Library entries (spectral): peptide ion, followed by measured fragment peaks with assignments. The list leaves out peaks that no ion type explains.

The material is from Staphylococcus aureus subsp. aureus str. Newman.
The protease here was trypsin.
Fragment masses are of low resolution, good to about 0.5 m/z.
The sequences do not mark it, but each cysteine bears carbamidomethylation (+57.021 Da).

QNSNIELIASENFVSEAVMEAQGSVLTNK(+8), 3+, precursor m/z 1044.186
370.15	456	y3
465.39	252	y4-H2O
483.32	337	y4
540.30	352	b5-NH3
557.37	208	b5
582.38	190	y5
669.38	360	y6
726.43	999	y7
727.53	226	y7 13C
786.88	402	y15²⁺
815.12	429	b15-H2O²⁺
912.38	637	b8
973.84	865	b18²⁺
1054.71	440	y10
1185.73	785	y11
1231.96	673	b23²⁺
1284.76	208	y12
1432.78	254	a13
1444.88	320	y27²⁺
1484.89	375	y14
1559.98	238	b14
Reliability: 99%

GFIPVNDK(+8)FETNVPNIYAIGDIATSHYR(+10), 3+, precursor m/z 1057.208
485.42	23	y3
515.48	45	y9²⁺
607.39	29	y11²⁺
655.42	32	y5-H2O
673.32	120	y5
674.31	47	y5 13C
689.21	111	y12²⁺
727.52	75	y6-NH3
744.42	316	y6
745.53	117	y6 13C
851.15	822	y15²⁺
857.59	304	y7
897.64	127	b16²⁺
900.68	119	y16²⁺
951.59	823	y25³⁺
972.53	126	y8
973.59	93	y8 13C
989.64	196	y26³⁺
1014.52	123	b18²⁺
1029.52	999	y9
1030.53	322	y9 13C
1142.69	299	y10
1143.74	100	y10 13C
1146.14	76	y20²⁺
1213.76	445	y11
1214.72	221	y11 13C
1271.92	154	y22²⁺
1328.93	140	y23²⁺
1370.76	140	b12
1376.84	409	y12
1377.82	271	y12 13C
1426.73	369	y25²⁺
1469.89	383	b13
1470.88	322	b13 13C
1489.88	44	y13
1603.91	41	y14
1680.97	28	b15
1701.01	271	y15
1701.94	173	y15 13C
1794.13	27	b16
1795.15	25	b16 13C
Reliability: 99%